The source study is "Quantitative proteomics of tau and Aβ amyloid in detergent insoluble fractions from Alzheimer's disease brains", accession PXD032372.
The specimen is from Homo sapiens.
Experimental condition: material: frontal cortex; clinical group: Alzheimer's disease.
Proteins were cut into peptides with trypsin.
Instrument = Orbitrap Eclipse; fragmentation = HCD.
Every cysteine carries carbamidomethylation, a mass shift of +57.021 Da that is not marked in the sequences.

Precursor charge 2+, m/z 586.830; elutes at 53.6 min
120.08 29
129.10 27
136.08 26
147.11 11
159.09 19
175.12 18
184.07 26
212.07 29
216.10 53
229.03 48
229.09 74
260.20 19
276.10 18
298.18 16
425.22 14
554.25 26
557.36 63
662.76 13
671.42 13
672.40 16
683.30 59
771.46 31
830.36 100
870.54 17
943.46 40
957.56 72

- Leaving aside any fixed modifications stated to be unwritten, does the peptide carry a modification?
  No modification to report.

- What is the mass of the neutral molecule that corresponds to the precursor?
  Result 1171.645 Da; calc: (m/z − 1.00728) × 2.

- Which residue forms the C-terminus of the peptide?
  Lysine, K.

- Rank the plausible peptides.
  SQSVVDPTVLK
P(correct): 99%
Lower-ranked matches: n/a

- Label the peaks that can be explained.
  {"129.10": "y1-H2O", "147.11": "y1", "216.10": "b2", "260.20": "y2", "298.18": "internal PTV", "557.36": "y5", "672.40": "y6", "771.46": "y7", "870.54": "y8", "957.56": "y9"}
Further peaks fit a co-eluting peptide: NNIFEESYR [z=2] - y1 175.12, b2 229.09, y3 425.22, y4 554.25, y5 683.30, y6 830.36, y7 943.46